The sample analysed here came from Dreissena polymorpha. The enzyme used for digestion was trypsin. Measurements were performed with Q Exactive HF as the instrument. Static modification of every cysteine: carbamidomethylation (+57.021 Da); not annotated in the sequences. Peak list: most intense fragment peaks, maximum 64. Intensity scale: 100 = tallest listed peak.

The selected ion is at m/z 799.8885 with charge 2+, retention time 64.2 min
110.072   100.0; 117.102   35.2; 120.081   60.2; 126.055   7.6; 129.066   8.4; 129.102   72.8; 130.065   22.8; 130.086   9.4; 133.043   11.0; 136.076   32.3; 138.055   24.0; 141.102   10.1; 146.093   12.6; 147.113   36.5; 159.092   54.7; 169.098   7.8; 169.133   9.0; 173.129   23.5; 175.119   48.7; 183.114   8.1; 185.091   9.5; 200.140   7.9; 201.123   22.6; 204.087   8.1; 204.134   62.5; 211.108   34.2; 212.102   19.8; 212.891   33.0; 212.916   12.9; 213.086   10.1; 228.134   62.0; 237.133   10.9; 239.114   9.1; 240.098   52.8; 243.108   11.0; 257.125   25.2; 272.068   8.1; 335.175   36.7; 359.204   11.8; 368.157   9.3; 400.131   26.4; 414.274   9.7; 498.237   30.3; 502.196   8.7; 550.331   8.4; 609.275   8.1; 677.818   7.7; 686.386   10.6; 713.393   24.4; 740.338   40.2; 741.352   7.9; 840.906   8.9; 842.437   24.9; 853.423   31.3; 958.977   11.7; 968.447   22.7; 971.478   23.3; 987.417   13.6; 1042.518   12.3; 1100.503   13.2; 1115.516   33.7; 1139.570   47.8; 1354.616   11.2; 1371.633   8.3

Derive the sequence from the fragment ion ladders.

The precursor ion (m/z 799.8885, charge 2+) has a neutral mass of 1597.762 Da.

Reading from the C-terminal end, the y series starts at water plus a proton (19.018):
y1 147.113: +128.095 = K
y2 204.134: +57.021 = G
y3 335.175: +131.041 = M
y4 498.237: +163.062 = Y
y6 740.338: +242.101 = possibly N + Q (order not shown)
y7 853.423: +113.085 = L/I
y8 968.447: +115.024 = D
y9 1115.516: +147.069 = F
y11 1371.633: +256.117 = maybe Q + Q
What remains between the final y ion and the whole peptide (MH+)? 227.14 = possibly A + R, or L/I + N, or Q + V (order not shown)

Putting the steps together: [227.14][256.117]FDL[242.101]YMGK. This is not a full sequence. Any L could be I.

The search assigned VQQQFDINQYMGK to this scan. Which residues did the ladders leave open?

Gap 227.14 -> VQ (227.127)
Gap 256.117 -> QQ (256.117)
Gap 242.101 -> NQ (242.102)
Its calculated mass is 1597.756 Da, and the precursor gives 1597.762.

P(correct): 99%
Assignments: 120.081 F immonium | 129.102 y1-H2O | 130.086 y1-NH3 | 136.076 Y immonium | 147.113 y1 | 200.140 a2 | 204.134 y2 | 211.108 b2-NH3 | 228.134 b2 | 335.175 y3 | 498.237 y4 | 609.275 y5-NH3 | 740.338 y6 | 853.423 y7 | 968.447 y8 | 1115.516 y9 | 1354.616 y11-NH3 | 1371.633 y11